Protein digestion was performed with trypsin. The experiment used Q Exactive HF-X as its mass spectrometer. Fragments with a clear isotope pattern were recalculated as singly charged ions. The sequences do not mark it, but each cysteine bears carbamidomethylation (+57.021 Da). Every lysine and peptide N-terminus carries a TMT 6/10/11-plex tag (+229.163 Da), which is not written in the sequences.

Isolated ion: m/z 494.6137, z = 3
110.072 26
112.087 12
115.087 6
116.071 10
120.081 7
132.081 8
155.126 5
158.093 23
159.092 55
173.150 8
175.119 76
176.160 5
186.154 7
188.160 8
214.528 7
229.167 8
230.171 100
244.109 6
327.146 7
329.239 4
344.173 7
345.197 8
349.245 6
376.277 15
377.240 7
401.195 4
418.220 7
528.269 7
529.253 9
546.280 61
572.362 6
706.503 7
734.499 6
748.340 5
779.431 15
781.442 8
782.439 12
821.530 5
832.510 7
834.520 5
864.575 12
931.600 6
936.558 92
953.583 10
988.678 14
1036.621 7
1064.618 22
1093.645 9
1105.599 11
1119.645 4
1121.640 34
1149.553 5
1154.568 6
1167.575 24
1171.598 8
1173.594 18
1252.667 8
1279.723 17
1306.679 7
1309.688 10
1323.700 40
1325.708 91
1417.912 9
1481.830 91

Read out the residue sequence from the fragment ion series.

The precursor m/z of 494.6137 at charge 3+ translates to a neutral mass of 1480.819 Da.

The y ladder begins at 19.018 (water plus a proton) and is read from the C-terminus:
y1 175.119: +156.101 = R
y3 418.220: +243.101 = a gap (could be D + Q, or E + N, or G + W, in either order)
y4 546.280: +128.060 = Q
y6 748.340: +202.060 = a gap (could be A + M, or D + S, in either order)
y7 1105.599: +357.259 = K(+229.16)
End of the y ladder to MH+: 376.23 = F with the terminal +229.16

We read the b series from the N-terminus, starting from a proton (1.007):
b1 377.240: +376.233 = F with the terminal +229.16
b2 734.499: +357.259 = K(+229.16)
b3 821.530: +87.031 = S
b4 936.558: +115.028 = D
b5 1064.618: +128.060 = Q
b6 1121.640: +57.022 = G
Going from the last b ion to the whole peptide (MH+ minus water): 342.18 = a gap (could be R + W, in either order)

The complement of y 175.119 lies 186.07 from b 1121.640: W

Assigned peptide FKSDQGWR, theoretical mass 1480.819 Da.

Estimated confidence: very strong, 99%
Fragment matches: 112.09 [imm. R-NH3]; 120.08 [imm. F]; 158.09 [y1-NH3]; 159.09 [imm. W]; 175.12 [y1]; 230.17 [tag ion]; 344.17 [y2-NH3]; 349.25 [a1]; 377.24 [b1]; 401.20 [y3-NH3]; 418.22 [y3]; 528.27 [y4-H2O]; 529.25 [y4-NH3]; 546.28 [y4]; 706.50 [a2]; 734.50 [b2]; 748.34 [y6]; 821.53 [b3]; 936.56 [b4]; 1036.62 [a5]; 1064.62 [b5]; 1093.65 [a6]; 1105.60 [y7]; 1121.64 [b6]; 1481.83 [precursor]